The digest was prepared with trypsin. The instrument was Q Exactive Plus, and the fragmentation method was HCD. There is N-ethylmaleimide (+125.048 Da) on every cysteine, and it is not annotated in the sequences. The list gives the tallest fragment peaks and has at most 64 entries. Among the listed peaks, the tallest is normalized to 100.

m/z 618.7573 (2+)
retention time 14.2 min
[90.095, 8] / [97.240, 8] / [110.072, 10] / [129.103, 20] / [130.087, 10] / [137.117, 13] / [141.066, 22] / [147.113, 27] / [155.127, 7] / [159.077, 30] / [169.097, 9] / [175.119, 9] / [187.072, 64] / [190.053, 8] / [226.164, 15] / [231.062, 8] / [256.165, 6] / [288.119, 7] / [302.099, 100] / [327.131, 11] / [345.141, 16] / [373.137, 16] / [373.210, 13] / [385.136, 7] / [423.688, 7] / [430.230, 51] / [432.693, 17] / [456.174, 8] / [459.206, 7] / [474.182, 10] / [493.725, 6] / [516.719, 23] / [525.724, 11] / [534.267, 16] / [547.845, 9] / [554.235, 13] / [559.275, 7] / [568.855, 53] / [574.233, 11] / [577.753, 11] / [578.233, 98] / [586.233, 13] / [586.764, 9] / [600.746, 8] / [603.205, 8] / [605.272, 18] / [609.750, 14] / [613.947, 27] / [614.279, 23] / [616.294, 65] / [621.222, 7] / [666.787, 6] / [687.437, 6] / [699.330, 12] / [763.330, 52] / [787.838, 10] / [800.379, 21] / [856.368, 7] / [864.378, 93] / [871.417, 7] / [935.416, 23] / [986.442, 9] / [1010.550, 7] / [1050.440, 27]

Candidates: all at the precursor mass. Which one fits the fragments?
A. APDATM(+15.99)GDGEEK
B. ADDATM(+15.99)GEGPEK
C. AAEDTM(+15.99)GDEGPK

ADDATM(+15.99)GEGPEK (B). b and y ions with a match: 2 for A, 16 for B and 2 for C.

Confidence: secure, 99%
Ion assignments: {"b3": 302.099, "y8": 864.378, "y6": 616.294, "b2": 187.072, "y7": 763.330, "y4": 430.230, "a2": 159.077, "y10": 1050.440, "y1": 147.113, "y10-H2O++": 516.719, "y9": 935.416, "y8-CH4SO": 800.379, "y1-H2O": 129.103, "y8++": 432.693, "a4": 345.141, "b4": 373.137, "prec-H2O++": 609.750, "y3": 373.210, "y7-CH4SO": 699.330, "y11-H2O++": 574.233, "y10++": 525.724, "b5": 474.182, "y1-NH3": 130.087, "y10-CH4SO": 986.442, "b5-H2O": 456.174, "b6-H2O": 603.205, "int. DD": 231.062, "int. DAT": 288.119, "b6": 621.222, "y8-H2O++": 423.688, "y5": 559.275, "y9-H2O++": 459.206, "y9-CH4SO": 871.417, "y10-CH4SO++": 493.725}